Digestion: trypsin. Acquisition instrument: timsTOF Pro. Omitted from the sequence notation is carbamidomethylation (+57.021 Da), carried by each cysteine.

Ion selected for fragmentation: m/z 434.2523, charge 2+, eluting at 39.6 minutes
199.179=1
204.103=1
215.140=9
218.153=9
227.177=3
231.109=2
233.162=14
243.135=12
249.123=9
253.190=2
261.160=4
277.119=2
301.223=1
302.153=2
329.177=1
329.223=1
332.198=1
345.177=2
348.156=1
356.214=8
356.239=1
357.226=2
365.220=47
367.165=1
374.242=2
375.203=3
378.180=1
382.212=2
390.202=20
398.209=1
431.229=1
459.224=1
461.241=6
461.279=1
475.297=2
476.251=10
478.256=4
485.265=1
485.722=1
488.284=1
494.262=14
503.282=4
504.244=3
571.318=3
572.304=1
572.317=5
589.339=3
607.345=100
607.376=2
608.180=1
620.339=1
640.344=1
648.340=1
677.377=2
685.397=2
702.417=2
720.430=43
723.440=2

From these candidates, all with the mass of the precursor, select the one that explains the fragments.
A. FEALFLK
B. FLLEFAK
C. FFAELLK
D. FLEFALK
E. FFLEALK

B, FLLEFAK.

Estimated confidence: 99%
What each peak is: 199.179 (internal LL-CO); 215.140 (internal LE-CO); 218.153 (y2); 227.177 (internal LL); 233.162 (a2); 243.135 (internal LE); 249.123 (internal EF-CO); 261.160 (b2); 277.119 (internal EF); 348.156 (internal EFA); 356.239 (b3-H2O); 365.220 (y3); 374.242 (b3); 390.202 (internal LEF); 461.241 (internal LEFA); 476.251 (y4-H2O); 494.262 (y4); 503.282 (b4); 589.339 (y5-H2O); 607.345 (y5); 702.417 (y6-H2O); 720.430 (y6)